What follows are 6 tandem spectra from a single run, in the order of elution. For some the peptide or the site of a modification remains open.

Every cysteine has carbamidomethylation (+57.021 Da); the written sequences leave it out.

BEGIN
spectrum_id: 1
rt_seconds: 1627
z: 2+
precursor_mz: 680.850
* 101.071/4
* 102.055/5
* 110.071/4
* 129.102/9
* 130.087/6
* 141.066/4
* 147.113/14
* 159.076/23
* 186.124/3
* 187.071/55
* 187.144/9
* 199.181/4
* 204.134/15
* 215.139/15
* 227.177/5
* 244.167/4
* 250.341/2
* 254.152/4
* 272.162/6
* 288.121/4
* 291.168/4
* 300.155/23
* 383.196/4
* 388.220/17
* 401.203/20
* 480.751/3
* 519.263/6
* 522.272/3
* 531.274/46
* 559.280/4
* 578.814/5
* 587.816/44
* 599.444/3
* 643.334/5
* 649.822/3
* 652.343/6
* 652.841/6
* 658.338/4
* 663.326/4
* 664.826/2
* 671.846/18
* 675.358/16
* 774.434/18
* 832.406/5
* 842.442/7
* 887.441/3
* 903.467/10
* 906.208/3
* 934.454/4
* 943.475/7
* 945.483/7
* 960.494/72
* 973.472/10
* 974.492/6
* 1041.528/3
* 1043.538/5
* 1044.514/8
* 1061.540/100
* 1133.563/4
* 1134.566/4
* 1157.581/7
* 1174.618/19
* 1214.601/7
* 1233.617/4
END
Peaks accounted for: 147.113 y1; 204.134 y2; 291.168 y3; 388.220 y4; 519.263 y5; 675.358 y6; 774.434 y7; 903.467 y8; 960.494 y9; 480.751 y9++; 1061.540 y10; 531.274 y10++; 1174.618 y11; 587.816 y11++; 652.343 y12++; 187.071 b2; 300.155 b3; 401.203 b4; 842.442 b8; 973.472 b9; 1157.581 b11; 1214.601 b12; 129.102 y1-H2O; 130.087 y1-NH3; 186.124 y2-H2O; 658.338 y6-NH3; 943.475 y9-NH3; 1043.538 y10-H2O; 1044.514 y10-NH3; 522.272 y10-H2O++; 578.814 y11-H2O++; 643.334 y12-H2O++; 383.196 b4-H2O; 159.076 a2; 272.162 a3; 945.483 a9; 671.846 precursor-H2O++; 187.144 IT-CO internal; 215.139 IT internal; 288.121 TGE internal; 102.055 immonium E; 652.841 y12++ M+1
Top hit: GEITGEVRMPSGK 0.50 / GELTGEVRMPSGK 0.50

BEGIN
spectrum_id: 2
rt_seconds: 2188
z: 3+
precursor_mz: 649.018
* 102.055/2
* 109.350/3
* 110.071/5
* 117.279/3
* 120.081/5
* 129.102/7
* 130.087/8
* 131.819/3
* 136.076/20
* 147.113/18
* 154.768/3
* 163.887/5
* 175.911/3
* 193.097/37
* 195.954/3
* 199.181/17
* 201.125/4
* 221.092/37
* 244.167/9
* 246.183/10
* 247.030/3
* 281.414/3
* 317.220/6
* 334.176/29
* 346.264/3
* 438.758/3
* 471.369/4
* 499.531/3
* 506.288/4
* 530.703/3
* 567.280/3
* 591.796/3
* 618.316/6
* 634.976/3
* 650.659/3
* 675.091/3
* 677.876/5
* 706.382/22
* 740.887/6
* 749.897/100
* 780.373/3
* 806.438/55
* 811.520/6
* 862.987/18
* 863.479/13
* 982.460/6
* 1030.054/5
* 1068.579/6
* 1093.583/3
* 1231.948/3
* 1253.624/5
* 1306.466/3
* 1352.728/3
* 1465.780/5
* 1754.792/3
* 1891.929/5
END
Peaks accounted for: 147.113 y1; 246.183 y2; 317.220 y3; 677.876 y13++; 706.382 y14++; 749.897 y15++; 806.438 y16++; 862.987 y17++; 221.092 b2; 334.176 b3; 129.102 y1-H2O; 130.087 y1-NH3; 201.125 y4-NH3++; 740.887 y15-H2O++; 193.097 a2; 136.076 immonium Y
Top hit: GYLISGSSYARSSVVTAVK 0.90

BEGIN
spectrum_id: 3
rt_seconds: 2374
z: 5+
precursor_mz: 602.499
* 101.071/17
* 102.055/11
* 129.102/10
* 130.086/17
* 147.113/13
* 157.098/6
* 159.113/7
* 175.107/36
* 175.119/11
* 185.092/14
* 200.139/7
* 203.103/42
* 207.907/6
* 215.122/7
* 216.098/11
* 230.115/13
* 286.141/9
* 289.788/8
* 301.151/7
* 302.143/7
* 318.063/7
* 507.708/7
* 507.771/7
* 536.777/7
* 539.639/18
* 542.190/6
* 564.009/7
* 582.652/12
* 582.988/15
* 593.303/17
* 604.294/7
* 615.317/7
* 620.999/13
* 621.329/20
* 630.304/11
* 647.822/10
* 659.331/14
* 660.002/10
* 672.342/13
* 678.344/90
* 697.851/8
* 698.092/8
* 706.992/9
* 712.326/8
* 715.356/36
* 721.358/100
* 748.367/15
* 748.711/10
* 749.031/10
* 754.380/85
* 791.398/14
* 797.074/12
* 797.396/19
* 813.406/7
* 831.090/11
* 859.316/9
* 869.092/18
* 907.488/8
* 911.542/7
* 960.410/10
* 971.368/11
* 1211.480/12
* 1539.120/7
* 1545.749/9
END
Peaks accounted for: 175.119 y1; 539.639 y13+++; 582.652 y14+++; 620.999 y15+++; 659.331 y16+++; 678.344 y17+++; 721.358 y18+++; 754.380 y19+++; 797.074 y20+++; 203.103 b2; 185.092 b2-H2O; 286.141 b3-H2O; 175.107 a2; 216.098 TN internal; 230.115 TQ internal; 101.071 immonium Q; 102.055 immonium E; 582.988 y14+++ M+1; 621.329 y15+++ M+1
Top hit: TTTTNTQVEGDDEAAFLERLARREER 0.90

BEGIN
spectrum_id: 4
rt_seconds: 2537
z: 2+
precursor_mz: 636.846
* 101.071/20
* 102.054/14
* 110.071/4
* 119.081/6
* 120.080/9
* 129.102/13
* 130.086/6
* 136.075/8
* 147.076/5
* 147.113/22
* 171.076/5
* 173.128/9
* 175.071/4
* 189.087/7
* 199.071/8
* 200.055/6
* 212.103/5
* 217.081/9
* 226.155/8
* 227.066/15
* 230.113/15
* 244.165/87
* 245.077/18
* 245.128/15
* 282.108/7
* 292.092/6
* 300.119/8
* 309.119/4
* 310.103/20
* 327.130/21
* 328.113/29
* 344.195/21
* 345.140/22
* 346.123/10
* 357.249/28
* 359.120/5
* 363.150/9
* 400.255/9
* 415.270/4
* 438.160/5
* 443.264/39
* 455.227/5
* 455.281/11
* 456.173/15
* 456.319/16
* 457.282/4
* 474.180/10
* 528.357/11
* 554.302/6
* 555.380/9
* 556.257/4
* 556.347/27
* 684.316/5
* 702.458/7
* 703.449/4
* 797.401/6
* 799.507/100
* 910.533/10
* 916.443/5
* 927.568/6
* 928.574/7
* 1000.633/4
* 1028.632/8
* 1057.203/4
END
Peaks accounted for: 147.113 y1; 244.165 y2; 357.249 y3; 456.319 y4; 555.380 y5; 702.458 y6; 799.507 y7; 400.255 y7++; 927.568 y8; 1028.632 y9; 245.077 b2; 346.123 b3; 474.180 b4; 916.443 b8; 129.102 y1-H2O; 130.086 y1-NH3; 226.155 y2-H2O; 910.533 y8-NH3; 227.066 b2-H2O; 328.113 b3-H2O; 456.173 b4-H2O; 102.054 a1; 217.081 a2; 212.103 TQ-H2O internal; 230.113 TQ internal; 245.128 PF internal; 327.130 N[+0.9840]TQ-H2O internal; 344.195 PFV internal; 345.140 N[+0.9840]TQ internal; 443.264 PFVV internal; 556.347 PFVVL internal; 101.071 immonium Q; 120.080 immonium F; 928.574 y8 M+1
Top hit: EN[+0.9840]TQPFVVLPK 0.99

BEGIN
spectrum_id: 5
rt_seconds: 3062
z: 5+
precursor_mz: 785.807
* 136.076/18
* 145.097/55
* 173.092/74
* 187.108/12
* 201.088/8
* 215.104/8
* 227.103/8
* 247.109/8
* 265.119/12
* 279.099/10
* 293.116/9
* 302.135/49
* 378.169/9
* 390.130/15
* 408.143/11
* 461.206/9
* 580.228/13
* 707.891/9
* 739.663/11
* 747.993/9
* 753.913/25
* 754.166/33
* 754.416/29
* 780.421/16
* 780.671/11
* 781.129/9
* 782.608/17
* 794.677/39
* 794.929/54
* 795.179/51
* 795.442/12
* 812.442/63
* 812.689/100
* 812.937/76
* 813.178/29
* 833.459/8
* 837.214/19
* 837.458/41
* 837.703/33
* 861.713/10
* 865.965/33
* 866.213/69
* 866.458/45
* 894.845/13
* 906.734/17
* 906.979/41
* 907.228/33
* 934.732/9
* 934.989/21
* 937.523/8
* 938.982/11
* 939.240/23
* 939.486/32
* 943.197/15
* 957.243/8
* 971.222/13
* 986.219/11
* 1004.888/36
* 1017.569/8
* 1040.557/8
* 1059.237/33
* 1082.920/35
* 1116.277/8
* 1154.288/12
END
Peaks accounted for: 1004.888 y26+++; 1059.237 y27+++; 1082.920 y28+++; 1154.288 y30+++; 173.092 b2; 302.135 b3; 580.228 b5; 837.458 y7-H2O; 145.097 a2; 378.169 YDV internal; 390.130 EYD-H2O internal; 408.143 EYD internal; 136.076 immonium Y
Top hit: TAEYDVAYGESHLFRVPSYQALLRGVFHQTVSRK 0.60

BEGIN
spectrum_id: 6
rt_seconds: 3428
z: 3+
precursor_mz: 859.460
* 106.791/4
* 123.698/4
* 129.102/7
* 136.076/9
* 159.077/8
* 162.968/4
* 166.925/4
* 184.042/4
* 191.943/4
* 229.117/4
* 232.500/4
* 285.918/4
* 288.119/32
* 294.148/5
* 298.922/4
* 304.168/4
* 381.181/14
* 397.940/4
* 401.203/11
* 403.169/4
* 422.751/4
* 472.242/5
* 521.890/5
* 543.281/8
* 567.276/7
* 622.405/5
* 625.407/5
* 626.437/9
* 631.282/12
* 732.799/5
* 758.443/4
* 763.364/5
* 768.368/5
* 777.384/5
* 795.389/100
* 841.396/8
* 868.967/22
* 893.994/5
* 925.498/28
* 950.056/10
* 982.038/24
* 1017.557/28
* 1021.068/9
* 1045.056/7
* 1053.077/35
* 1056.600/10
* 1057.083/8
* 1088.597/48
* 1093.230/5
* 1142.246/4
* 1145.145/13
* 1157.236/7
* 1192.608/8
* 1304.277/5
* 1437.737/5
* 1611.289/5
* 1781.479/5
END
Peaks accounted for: 626.437 y5; 925.498 y15++; 982.038 y16++; 1017.557 y17++; 1053.077 y18++; 1088.597 y19++; 1145.145 y20++; 159.077 b2; 288.119 b3; 401.203 b4; 472.242 b5; 543.281 b6; 129.102 y1-H2O; 1056.600 y19-CH4SO++; 229.117 DL internal; 136.076 immonium Y
Top hit: SAELAAALLSIYM[+15.9949]ERAEDLPLRK 0.90

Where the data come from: Origin (species): Homo sapiens. Cleaved with trypsin. The peptide ions were fragmented by HCD.